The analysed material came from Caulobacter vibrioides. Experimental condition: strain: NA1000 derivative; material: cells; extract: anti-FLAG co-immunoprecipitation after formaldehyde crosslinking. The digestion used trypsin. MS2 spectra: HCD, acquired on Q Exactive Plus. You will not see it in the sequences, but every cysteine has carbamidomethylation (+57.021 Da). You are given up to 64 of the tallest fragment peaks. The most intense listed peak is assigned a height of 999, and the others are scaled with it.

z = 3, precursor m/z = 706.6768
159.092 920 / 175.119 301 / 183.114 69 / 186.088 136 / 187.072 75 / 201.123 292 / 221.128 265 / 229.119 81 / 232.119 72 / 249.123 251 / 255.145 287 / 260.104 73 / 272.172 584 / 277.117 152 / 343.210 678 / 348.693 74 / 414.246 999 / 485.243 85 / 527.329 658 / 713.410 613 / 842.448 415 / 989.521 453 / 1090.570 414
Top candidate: EVANAEEEGVTFEWLAAPR (0.99)
PTMs: none; Molecular formula: C94H140N24O32; Calculated monoisotopic mass: 2117.0065 Da; Precursor mass error: +1.0 ppm; Explained intensity: 96%; Backbone bonds with an ion: 10 of 18; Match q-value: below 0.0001; Source protein: Glutamate synthase (NADPH) small chain GltD (gltD, A0A0H3CCY2); Residues: 333-351; Species: Caulobacter vibrioides; Order not fixed by the main ion series: E1-V2, A3-V10
Annotation: immonium W at 159.09 | y_1 at 175.12 | internal AN at 186.09 | internal EG at 187.07 | a_2 at 201.12 | internal TF-CO at 221.13 | b_2 at 229.12 | internal TF at 249.12 | y_2-NH3 at 255.15 | y_2 at 272.17 | internal FE at 277.12 | y_3 at 343.21 | y_6-NH3²⁺ at 348.69 | y_4 at 414.25 | y_5 at 527.33 | y_6 at 713.41 | y_7 at 842.45 | y_8 at 989.52 | y_9 at 1090.57